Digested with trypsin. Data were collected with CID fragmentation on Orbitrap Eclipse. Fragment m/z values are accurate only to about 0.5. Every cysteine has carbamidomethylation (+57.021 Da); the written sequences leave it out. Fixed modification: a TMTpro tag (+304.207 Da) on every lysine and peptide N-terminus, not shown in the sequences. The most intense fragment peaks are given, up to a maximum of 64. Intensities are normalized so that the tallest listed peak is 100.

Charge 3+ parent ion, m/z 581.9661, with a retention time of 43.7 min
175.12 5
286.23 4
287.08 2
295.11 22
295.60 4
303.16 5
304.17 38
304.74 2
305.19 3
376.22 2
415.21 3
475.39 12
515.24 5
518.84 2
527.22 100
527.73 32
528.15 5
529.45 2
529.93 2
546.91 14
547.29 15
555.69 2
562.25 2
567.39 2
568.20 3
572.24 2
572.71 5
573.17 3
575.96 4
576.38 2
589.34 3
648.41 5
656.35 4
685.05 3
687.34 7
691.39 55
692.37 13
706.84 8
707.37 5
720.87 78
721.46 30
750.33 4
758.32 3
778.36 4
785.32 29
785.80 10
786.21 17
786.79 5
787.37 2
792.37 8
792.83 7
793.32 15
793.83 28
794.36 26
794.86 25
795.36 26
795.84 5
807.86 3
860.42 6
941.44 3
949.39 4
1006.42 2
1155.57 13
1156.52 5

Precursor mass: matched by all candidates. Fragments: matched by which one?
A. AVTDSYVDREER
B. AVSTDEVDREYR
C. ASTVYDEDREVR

It's A: AVTDSYVDREER.

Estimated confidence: 99%
Interpreted peaks: 175.12 = y1+, 304.17 = y2+, 589.34 = y4+, 295.11 = y4++, 527.22 = y8++, 685.05 = y11++, 376.22 = b1+, 475.39 = b2+, 576.38 = b3+, 691.39 = b4+, 778.36 = b5+, 941.44 = b6+, 1155.57 = b8+, 656.35 = b9++, 720.87 = b10++, 785.80 = b11++, 415.21 = y3-H2O+, 687.34 = y5-NH3+, 692.37 = b4+ iso1, 1156.52 = b8+ iso1